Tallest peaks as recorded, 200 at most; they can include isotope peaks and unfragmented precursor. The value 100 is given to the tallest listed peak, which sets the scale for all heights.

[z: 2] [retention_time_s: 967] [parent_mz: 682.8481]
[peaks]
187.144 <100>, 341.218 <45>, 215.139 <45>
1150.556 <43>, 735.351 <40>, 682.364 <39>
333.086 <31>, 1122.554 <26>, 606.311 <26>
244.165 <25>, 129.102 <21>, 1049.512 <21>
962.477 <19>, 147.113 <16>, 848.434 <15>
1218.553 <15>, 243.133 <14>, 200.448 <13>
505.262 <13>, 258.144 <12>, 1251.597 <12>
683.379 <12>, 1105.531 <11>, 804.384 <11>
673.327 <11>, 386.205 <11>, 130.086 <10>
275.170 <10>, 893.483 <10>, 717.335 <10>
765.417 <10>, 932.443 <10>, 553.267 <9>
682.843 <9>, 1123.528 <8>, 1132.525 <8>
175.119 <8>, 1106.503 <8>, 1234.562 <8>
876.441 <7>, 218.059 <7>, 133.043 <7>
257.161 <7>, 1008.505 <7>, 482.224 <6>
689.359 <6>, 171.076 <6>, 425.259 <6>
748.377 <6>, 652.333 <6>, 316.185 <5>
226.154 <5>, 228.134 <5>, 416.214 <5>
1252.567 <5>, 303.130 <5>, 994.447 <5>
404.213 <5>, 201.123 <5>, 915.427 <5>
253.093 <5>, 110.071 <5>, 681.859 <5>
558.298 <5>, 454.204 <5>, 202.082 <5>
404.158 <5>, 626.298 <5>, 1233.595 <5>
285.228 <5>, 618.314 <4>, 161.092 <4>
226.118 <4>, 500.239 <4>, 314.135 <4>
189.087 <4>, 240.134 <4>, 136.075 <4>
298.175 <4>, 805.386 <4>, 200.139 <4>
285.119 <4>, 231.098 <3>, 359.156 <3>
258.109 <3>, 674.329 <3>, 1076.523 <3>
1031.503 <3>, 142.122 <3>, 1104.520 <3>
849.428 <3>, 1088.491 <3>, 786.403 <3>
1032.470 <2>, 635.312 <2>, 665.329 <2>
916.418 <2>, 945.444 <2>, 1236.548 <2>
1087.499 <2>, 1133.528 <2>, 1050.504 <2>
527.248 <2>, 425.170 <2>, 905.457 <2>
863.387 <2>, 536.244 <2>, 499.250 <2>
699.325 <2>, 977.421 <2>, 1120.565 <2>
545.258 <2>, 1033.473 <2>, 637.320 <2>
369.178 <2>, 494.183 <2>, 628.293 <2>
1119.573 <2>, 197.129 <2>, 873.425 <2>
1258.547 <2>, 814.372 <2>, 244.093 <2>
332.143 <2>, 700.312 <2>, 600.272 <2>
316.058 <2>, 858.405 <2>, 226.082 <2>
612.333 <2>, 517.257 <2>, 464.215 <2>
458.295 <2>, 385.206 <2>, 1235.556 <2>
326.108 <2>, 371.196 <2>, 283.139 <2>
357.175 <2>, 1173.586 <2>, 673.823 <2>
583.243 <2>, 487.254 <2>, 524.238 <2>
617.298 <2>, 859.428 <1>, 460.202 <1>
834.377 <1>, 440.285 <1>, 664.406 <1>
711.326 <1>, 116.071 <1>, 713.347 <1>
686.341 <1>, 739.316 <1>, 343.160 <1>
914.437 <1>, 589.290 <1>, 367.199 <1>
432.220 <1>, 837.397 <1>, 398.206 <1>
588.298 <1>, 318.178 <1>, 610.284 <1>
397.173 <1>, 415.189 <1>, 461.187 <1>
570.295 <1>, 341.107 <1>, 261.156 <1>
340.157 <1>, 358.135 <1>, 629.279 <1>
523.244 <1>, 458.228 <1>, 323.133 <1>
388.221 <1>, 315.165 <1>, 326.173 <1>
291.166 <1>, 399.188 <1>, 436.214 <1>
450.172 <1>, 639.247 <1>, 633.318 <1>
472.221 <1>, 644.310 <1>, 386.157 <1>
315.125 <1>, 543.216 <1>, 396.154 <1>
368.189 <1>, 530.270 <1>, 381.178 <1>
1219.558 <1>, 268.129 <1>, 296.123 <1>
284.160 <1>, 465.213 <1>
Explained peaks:
m/z 147.113: y1
m/z 275.170: y2
m/z 404.213: y3
m/z 505.262: y4
m/z 606.311: y5
m/z 735.351: y6
m/z 848.434: y7
m/z 962.477: y8
m/z 1049.512: y9
m/z 1150.556: y10
m/z 215.139: b2
m/z 316.185: b3
m/z 517.257: b5
m/z 129.102: y1-H2O
m/z 130.086: y1-NH3
m/z 257.161: y2-H2O
m/z 258.144: y2-NH3
m/z 386.205: y3-H2O
m/z 487.254: y4-H2O
m/z 588.298: y5-H2O
m/z 717.335: y6-H2O
m/z 416.214: y7-NH3(2+)
m/z 945.444: y8-NH3
m/z 1031.503: y9-H2O
m/z 197.129: b2-H2O
m/z 298.175: b3-H2O
m/z 385.206: b4-H2O
m/z 499.250: b5-H2O
m/z 500.239: b5-NH3
m/z 612.333: b6-H2O
m/z 187.144: a2
m/z 682.843: prec(2+)
m/z 161.092: int. TS-CO
m/z 171.076: int. TS-H2O
m/z 189.087: int. TS
m/z 200.139: int. NI-CO
m/z 202.082: int. SN
m/z 228.134: int. NI
m/z 231.098: int. ET
m/z 243.133: int. IE
m/z 258.109: int. EQ
m/z 285.119: int. TSN-H2O
m/z 303.130: int. TSN
m/z 314.135: int. ETT-H2O
m/z 315.165: int. SNI
m/z 332.143: int. ETT
m/z 357.175: int. NIE
m/z 359.156: int. TEQ
m/z 460.202: int. TTEQ
m/z 461.187: int. ETTE
Candidate: TLTSNIETTEQK
Confidence in the match: 99%
Runners-up: nothing close
Formula: C56H97N15O24; Intensity explained: 46%; Cleavages seen: 10 of 11; Measured neutral mass: 1363.682 Da; Residues the ladder does not order: T1-L2

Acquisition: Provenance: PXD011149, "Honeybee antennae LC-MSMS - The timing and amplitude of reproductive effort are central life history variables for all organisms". Source organism: Apis mellifera. Proteolysis was carried out with trypsin. Tandem mass spectra were obtained on Q Exactive.